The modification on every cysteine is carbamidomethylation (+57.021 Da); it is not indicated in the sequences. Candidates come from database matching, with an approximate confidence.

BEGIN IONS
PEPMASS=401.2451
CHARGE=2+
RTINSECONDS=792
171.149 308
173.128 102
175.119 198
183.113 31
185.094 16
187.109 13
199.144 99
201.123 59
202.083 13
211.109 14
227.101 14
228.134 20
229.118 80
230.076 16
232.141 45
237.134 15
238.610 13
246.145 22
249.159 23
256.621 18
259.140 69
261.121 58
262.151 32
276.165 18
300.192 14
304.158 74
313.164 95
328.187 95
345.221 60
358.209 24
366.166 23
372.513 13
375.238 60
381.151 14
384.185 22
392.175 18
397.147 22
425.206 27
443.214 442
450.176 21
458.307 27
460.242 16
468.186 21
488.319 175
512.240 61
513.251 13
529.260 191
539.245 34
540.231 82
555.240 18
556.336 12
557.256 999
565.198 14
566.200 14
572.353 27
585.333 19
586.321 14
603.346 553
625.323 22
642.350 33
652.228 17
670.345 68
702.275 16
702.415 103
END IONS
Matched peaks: 175.119 [y1], 276.165 [y2], 375.238 [y3], 488.319 [y4], 603.346 [y5], 702.415 [y6], 199.144 [b2], 259.140 [y2-NH3], 358.209 [y3-NH3], 585.333 [y5-H2O], 586.321 [y5-NH3], 171.149 [a2], 328.187 [internal-VDI]
Putative IDs:
  VVDIVTR (very strong, 99%)
Modified residues: none
Calculated mass: 800.4756 Da
Precursor error: +0.1 ppm
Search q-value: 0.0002
Order not shown by the fragments: none

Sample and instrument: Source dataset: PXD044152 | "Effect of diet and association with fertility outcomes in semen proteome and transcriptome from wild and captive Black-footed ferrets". organism=Mustela nigripes. Semen from wild and captive black-footed ferrets kept on different diets (wild prairie dog diet, control horsemeat diet, vitamin E supplemented diet, carcass diet) was profiled by proteomics and transcriptomics to explore links between diet, captivity and fertility. For proteomics, semen from animals of the same diet group was pooled because protein amounts were small. Sample details: material: semen (pooled by diet group); method: C18 nanoLC 60 min, Orbitrap Exploris 480, data-dependent acquisition. Protein digestion was performed with trypsin.